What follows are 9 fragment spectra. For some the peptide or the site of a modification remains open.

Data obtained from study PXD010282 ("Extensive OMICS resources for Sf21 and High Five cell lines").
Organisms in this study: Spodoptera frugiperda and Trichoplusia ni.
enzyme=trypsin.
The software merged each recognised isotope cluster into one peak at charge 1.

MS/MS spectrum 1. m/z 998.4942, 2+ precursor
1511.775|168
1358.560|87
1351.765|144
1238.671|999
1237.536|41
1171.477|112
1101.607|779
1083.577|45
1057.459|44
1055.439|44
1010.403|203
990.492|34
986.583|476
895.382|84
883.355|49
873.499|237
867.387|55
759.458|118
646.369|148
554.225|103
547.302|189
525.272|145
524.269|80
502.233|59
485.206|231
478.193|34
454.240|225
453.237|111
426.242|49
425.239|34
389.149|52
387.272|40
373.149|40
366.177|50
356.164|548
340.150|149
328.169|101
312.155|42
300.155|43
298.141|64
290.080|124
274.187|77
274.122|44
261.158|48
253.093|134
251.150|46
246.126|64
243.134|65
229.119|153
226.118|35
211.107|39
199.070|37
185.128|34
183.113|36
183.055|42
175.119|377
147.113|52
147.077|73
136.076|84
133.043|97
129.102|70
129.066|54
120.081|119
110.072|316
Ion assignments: 175.119 [y1 +R]; 274.187 [y2 +V]; 387.272 [y3 +I]; 547.302 [y4 +C[Carbamidomethyl]]; 646.369 [y5 +V]; 759.458 [y6 +L]; 873.499 [y7 +N]; 986.583 [y8 +L]; 1101.607 [y9 +D]; 1238.671 [y10 +H]; 1351.765 [y11 +L]; 1511.775 [y12 +C[Carbamidomethyl]]; 356.164 [b3 +C[Pyro-carbamidomethyl]LV]; 485.206 [b4 +E]; 895.382 [b7 +C[Carbamidomethyl]LH]; 1010.403 [b8 +D]; 1237.536 [b10 +LN]; 328.169 [a3]; 867.387 [a7]; 211.107 [internal VE-H2O]; 229.119 [internal VE]; 246.126 [internal C[Carbamidomethyl]L-CO]; 251.150 [internal LH]; 253.093 [internal HD]; 274.122 [internal C[Carbamidomethyl]L]; 290.080 [internal EC[Carbamidomethyl]]; 366.177 [internal LHD]; 389.149 [internal VEC[Carbamidomethyl]]; 502.233 [internal LVEC[Carbamidomethyl]]; 110.072 [immonium H]; 133.043 [immonium C(cam)]
What it could be:
1. C[Pyro-carbamidomethyl]LVEC[Carbamidomethyl]LHDLNLVC[Carbamidomethyl]IVR (70%)

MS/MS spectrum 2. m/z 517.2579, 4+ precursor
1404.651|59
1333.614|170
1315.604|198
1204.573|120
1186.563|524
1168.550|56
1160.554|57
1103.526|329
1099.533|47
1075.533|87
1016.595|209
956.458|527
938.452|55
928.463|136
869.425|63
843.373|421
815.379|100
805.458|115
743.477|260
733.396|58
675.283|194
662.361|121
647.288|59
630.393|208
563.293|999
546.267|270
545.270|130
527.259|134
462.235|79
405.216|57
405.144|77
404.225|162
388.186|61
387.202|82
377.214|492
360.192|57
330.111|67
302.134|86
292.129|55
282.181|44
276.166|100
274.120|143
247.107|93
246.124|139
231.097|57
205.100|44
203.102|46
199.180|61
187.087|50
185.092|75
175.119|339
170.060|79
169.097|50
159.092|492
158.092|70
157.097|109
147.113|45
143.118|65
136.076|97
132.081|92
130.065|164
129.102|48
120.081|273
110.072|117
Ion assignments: 175.119 [y1 +R]; 276.166 [y2 +T]; 377.214 [y3 +T]; 563.293 [y4 +W]; 662.361 [y5 +V]; 733.396 [y6 +A]; 185.092 [b2 +SP]; 675.283 [b6]; 843.373 [b8 +PA]; 956.458 [b9 +L]; 1103.526 [b10 +F]; 1204.573 [b11 +T]; 1333.614 [b12 +E]; 1404.651 [b13 +A]; 158.092 [y1-NH3]; 546.267 [y4-NH3]; 938.452 [b9-H2O]; 1186.563 [b11-H2O]; 1315.604 [b12-H2O]; 157.097 [a2]; 647.288 [a6]; 815.379 [a8]; 928.463 [a9]; 1075.533 [a10]; 169.097 [internal PA]; 203.102 [internal TT]; 231.097 [internal TE]; 282.181 [internal PAL]; 302.134 [internal TEA]; 387.202 [internal VWT]; 110.072 [immonium H]; 120.081 [immonium F]; 159.092 [immonium W]
What it could be:
1. SPSEHHPALFTEAVWTTR (99%)
Chemical formula: C93H136N26O28; Calculated monoisotopic mass: 2065.0017 Da; Cleavages seen: 12 of 17

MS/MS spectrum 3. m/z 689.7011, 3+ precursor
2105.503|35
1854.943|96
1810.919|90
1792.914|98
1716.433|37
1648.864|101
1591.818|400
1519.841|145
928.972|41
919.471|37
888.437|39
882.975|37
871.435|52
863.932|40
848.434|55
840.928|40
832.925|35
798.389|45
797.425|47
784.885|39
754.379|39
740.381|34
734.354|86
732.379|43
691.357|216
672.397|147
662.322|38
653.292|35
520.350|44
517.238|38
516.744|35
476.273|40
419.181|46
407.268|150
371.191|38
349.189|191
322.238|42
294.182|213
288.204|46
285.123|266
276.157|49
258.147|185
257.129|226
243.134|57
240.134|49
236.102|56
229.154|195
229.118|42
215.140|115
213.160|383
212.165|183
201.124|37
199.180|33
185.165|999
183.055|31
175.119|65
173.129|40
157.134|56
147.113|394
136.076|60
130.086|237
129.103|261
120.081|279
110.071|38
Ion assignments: 147.113 [y1 +K]; 276.157 [y2 +E]; 476.273 [y4 +TV]; 848.434 [y8]; 919.471 [y9 +A]; 871.435 [y16^2]; 1854.943 [y17 +L]; 213.160 [b2 +LV]; 1591.818 [b15]; 129.103 [y1-H2O]; 130.086 [y1-NH3]; 258.147 [y2-H2O]; 185.165 [a2]
What it could be:
1. LVLEQIVTTIASVADTVEK plus a calcium ion in place of two protons (+37.947 Da), site not determined (40%)

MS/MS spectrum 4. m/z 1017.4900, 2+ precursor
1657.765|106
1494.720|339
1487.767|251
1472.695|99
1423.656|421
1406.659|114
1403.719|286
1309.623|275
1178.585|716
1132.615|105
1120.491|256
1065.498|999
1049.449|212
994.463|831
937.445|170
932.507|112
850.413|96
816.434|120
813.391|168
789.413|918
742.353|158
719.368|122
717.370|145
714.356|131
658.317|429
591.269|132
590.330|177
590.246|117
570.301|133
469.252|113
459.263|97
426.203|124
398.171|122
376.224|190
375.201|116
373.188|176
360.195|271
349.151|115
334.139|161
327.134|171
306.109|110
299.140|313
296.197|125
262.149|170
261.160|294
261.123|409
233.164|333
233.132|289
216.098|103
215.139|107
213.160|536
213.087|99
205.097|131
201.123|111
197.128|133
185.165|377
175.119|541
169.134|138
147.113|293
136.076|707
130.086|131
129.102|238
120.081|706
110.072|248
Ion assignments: 175.119 [y1 +R]; 590.330 [y5]; 719.368 [y6 +E]; 850.413 [y7 +M]; 937.445 [y8 +S]; 994.463 [y9 +G]; 1065.498 [y10 +A]; 1178.585 [y11 +L]; 1309.623 [y12 +M]; 1423.656 [y13 +N]; 1494.720 [y14 +A]; 1657.765 [y15 +Y]; 213.160 [b2 +IV]; 376.224 [b3 +Y]; 185.165 [a2]; 197.128 [internal TL-H2O]; 215.139 [internal TL]; 216.098 [internal NT]; 299.140 [internal YY-CO]; 327.134 [internal YY]; 349.151 [internal YAN]; 373.188 [internal MLAG]; 398.171 [internal YYA]; 426.203 [internal VYY]; 136.076 [immonium Y]
What it could be:
1. IVYYANMLAGSMESNTLR isolated at M+1 (90%)
Chemical formula: C88H141N23O28S2; Calculated monoisotopic mass: 2031.9758 Da; Cleavages seen: 13 of 17

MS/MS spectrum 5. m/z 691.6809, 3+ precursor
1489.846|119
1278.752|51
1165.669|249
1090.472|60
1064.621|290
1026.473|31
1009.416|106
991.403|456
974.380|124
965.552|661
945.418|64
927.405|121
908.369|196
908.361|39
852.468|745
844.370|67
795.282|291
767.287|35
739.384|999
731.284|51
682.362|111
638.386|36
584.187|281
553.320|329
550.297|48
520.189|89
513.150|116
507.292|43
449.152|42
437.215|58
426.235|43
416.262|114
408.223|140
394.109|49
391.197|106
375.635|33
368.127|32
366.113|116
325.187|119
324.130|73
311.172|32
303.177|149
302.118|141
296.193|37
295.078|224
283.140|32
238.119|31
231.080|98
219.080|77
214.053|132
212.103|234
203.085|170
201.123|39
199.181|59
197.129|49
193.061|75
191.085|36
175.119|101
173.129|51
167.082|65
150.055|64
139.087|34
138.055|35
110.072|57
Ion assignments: 175.119 [y1 +R]; 303.177 [y3 +GA]; 416.262 [y4 +I]; 553.320 [y5 +H]; 682.362 [y6 +E]; 739.384 [y7 +G]; 852.468 [y8 +I]; 965.552 [y9 +L]; 1064.621 [y10 +V]; 1165.669 [y11 +T]; 1278.752 [y12 +L]; 1489.846 [y14 +PN]; 295.078 [b2 +M[Dioxidation]M]; 366.113 [b3 +A]; 513.150 [b4 +M[Oxidation]]; 584.187 [b5 +A]; 795.282 [b7 +PN]; 908.369 [b8 +L]; 1009.416 [b9 +T]; 449.152 [b4-CH4SO]; 520.189 [b5-CH4SO]; 731.284 [b7-CH4SO]; 844.370 [b8-CH4SO]; 945.418 [b9-CH4SO]; 991.403 [b9-H2O]; 1090.472 [b10-H2O]; 767.287 [a7]; 173.129 [internal TV-CO]; 191.085 [internal AM[Oxidation]-CO]; 201.123 [internal TV]; 203.085 [internal MA]; 212.103 [internal PN]; 219.080 [internal AM[Oxidation]]; 283.140 [internal APN]; 324.130 [internal GEH]; 325.187 [internal PNL]; 426.235 [internal PNLT]; 437.215 [internal IGEH]; 638.386 [internal PNLTVL]; 110.072 [immonium H]
What it could be:
1. M[Dioxidation]MAM[Oxidation]APNLTVLIGEHIGAR (55%)
2. MM[Dioxidation]AM[Oxidation]APNLTVLIGEHIGAR (35%)
Localization is not certain.

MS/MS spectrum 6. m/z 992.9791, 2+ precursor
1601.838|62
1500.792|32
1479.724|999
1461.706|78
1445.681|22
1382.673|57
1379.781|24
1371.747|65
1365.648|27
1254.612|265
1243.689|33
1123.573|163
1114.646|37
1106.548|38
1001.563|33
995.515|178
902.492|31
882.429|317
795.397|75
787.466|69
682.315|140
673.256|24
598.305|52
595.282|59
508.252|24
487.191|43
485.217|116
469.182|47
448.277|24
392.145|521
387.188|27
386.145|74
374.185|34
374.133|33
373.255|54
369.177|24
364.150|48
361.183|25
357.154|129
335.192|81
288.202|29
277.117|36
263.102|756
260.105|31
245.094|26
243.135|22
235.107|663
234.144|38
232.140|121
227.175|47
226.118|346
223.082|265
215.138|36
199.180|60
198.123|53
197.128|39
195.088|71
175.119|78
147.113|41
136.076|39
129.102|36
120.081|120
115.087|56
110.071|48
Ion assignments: 175.119 [y1 +R]; 232.140 [y2 +G]; 361.183 [y3 +E]; 508.252 [y4 +F]; 595.282 [y5 +S]; 682.315 [y6 +S]; 795.397 [y7 +L]; 882.429 [y8 +S]; 995.515 [y9 +I]; 1123.573 [y10 +Q]; 1254.612 [y11 +M]; 1382.673 [y12 +Q]; 1479.724 [y13 +P]; 263.102 [b2 +DF]; 392.145 [b3 +E]; 1106.548 [y10-NH3]; 1365.648 [y12-NH3]; 1461.706 [y13-H2O]; 245.094 [b2-H2O]; 374.133 [b3-H2O]; 235.107 [a2]; 364.150 [a3]; 198.123 [internal PQ-CO]; 215.138 [internal EI-CO]; 226.118 [internal PQ]; 243.135 [internal EI]; 260.105 [internal QM]; 277.117 [internal FE]; 485.217 [internal PQMQ]; 598.305 [internal PQMQI]; 120.081 [immonium F]
What it could be:
1. DFEIPQMQISLSSFEGR isolated at M+1 (99%)
Chemical formula: C87H134N22O29S; Calculated monoisotopic mass: 1982.9408 Da; Cleavages seen: 15 of 16

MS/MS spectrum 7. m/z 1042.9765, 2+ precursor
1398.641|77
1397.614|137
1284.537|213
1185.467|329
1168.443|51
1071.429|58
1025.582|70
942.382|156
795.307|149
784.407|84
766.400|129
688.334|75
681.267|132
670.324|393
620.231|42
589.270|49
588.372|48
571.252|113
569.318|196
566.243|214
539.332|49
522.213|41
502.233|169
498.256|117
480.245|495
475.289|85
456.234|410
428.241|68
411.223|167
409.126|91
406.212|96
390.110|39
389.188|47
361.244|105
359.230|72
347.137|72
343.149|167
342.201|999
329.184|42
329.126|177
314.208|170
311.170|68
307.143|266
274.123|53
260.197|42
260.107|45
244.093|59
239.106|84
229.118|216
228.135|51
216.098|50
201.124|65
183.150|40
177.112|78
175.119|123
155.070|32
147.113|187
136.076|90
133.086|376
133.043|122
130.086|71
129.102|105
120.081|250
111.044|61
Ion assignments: 147.113 [y1 +K]; 307.143 [y2 +C[Carbamidomethyl]]; 406.212 [y3 +V]; 566.243 [y4 +C[Carbamidomethyl]]; 681.267 [y5 +D]; 795.307 [y6 +N]; 942.382 [y7 +F]; 1071.429 [y8 +E]; 1185.467 [y9 +N]; 1284.537 [y10 +V]; 1397.614 [y11 +L]; 229.118 [b2 +[Formyl]-SL]; 342.201 [b3 +L]; 502.233 [b4 +C[Carbamidomethyl]]; 589.270 [b5 +S]; 688.334 [b6 +V]; 129.102 [y1-H2O]; 130.086 [y1-NH3]; 389.188 [y3-NH3]; 1168.443 [y9-NH3]; 571.252 [b5-H2O]; 670.324 [b6-H2O]; 201.124 [a2]; 314.208 [a3]; 216.098 [internal NE-CO]; 244.093 [internal NE]; 260.107 [internal C[Carbamidomethyl]V]; 274.123 [internal LC[Carbamidomethyl]]; 329.126 [internal C[Carbamidomethyl]SV-H2O]; 347.137 [internal C[Carbamidomethyl]SV]; 390.110 [internal NDC[Carbamidomethyl]]; 120.081 [immonium F]; 133.043 [immonium C(cam)]
What it could be:
1. [Formyl]-SLLC[Carbamidomethyl]SVLVNEFNDC[Carbamidomethyl]VC[Carbamidomethyl]K (90%)
Chemical formula: C87H141N23O30S3; Calculated monoisotopic mass: 2083.9377 Da; Cleavages seen: 15 of 16

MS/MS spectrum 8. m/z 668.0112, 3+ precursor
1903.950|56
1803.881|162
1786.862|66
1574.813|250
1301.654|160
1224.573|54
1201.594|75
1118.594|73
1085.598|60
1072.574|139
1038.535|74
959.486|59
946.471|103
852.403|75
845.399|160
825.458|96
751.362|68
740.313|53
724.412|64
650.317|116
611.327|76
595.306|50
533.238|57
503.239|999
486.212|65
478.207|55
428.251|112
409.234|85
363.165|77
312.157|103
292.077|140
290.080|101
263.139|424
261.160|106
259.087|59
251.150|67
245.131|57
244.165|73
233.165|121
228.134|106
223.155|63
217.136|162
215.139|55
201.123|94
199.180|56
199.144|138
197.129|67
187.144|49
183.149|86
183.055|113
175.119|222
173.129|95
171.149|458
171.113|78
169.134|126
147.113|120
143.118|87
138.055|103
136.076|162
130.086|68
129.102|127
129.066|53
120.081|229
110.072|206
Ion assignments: 175.119 [y1 +R]; 503.239 [y4 +PAC[Carbamidomethyl]]; 845.399 [y7 +NLD]; 1574.813 [y13]; 1803.881 [y15 +N[Deamidated]N]; 199.144 [b2 +VV]; 486.212 [y4-NH3]; 1786.862 [y15-NH3]; 171.149 [a2]; 136.076 [immonium Y]
What it could be:
1. VVN[Deamidated]NSRPYLINLDPAC[Carbamidomethyl]R (30%)
2. VVNN[Deamidated]SRPYLINLDPAC[Carbamidomethyl]R (25%)
Localization is not certain.

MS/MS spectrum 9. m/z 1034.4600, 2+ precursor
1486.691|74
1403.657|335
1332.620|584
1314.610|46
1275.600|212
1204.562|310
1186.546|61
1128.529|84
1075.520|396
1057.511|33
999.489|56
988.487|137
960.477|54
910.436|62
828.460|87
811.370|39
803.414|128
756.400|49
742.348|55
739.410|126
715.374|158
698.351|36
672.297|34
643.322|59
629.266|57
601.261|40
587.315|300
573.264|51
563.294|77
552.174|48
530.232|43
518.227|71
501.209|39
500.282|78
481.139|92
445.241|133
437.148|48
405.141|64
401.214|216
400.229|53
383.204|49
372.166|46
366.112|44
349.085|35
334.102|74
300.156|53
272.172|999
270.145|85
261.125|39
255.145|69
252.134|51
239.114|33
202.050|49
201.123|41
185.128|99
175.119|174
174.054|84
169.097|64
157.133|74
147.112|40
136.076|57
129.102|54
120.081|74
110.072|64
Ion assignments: 175.119 [y1 +R]; 272.172 [y2 +P]; 401.214 [y3 +E]; 500.282 [y4 +V]; 587.315 [y5 +S]; 715.374 [y6 +Q]; 828.460 [y7 +L]; 988.487 [y8 +C[Carbamidomethyl]]; 1075.520 [y9 +S]; 1204.562 [y10 +E]; 1275.600 [y11 +A]; 1332.620 [y12 +G]; 1403.657 [y13 +A]; 185.128 [b2 +LA]; 300.156 [b3 +D]; 518.227 [b4 +W[Dioxidation]]; 255.145 [y2-NH3]; 383.204 [y3-H2O]; 698.351 [y6-NH3]; 1057.511 [y9-H2O]; 1186.546 [y10-H2O]; 1314.610 [y12-H2O]; 1486.691 [y14-CH4SO]; 601.261 [b5-CH4SO]; 672.297 [b6-CH4SO]; 157.133 [a2]; 334.102 [internal DW[Dioxidation]]; 366.112 [internal W[Dioxidation]M[Oxidation]]; 405.141 [internal ADW[Dioxidation]]; 437.148 [internal W[Dioxidation]M[Oxidation]A]; 481.139 [internal DW[Dioxidation]M[Oxidation]]; 552.174 [internal ADW[Dioxidation]M[Oxidation]]
What it could be:
1. LADW[Dioxidation]M[Oxidation]AGAESC[Carbamidomethyl]LQSVEPR (90%)
Chemical formula: C85H134N24O32S2; Calculated monoisotopic mass: 2066.9037 Da; Cleavages seen: 16 of 17